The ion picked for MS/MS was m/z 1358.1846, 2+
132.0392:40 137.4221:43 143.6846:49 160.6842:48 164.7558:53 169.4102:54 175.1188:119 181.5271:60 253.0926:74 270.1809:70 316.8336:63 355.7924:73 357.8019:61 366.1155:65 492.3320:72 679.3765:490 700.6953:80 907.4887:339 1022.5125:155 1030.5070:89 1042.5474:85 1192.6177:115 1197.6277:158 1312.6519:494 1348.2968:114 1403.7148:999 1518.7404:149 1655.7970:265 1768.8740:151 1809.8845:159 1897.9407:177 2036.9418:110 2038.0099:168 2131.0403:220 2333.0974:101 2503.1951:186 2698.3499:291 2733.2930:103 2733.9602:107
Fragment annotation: 175.1188 y(1) | 679.3765 y(5) | 907.4887 y(7) | 1022.5125 y(8) | 1192.6177 y(10) | 1403.7148 y(12) | 1518.7404 y(13) | 1655.7970 y(14) | 1768.8740 y(15) | 1030.5070 y(18)++ | 2131.0403 y(19) | 2333.0974 y(21) | 2503.1951 y(23) | 270.1809 b(3) | 1197.6277 b(12) | 1312.6519 b(13) | 1042.5474 b(11)-H2O | 253.0926 HD internal
Peptide call: IVGISDAYGALHDPNGLDIDYLLDR (99%)
PTMs: none
Mass error: -0.2 ppm
Share of listed intensity explained: 68%
Backbone bonds with an ion: 14 of 24
Source protein: NAD-specific glutamate dehydrogenase (gluD, Q99VD0)
Residues: 237-261
Organism: Staphylococcus aureus
Measured neutral mass: 2714.355 Da
Order not fixed by the main ion series: I1-V2, S5-D6, Y8-A10, P14-N15, G16-L17, I19-D20, Y21-D24

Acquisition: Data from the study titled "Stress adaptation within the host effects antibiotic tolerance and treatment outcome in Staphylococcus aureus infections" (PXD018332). Biological source: Staphylococcus aureus. Experimental condition: extract: insoluble protein fraction, trypsin digest. Cleavage enzyme: trypsin. Acquisition instrument: Q Exactive.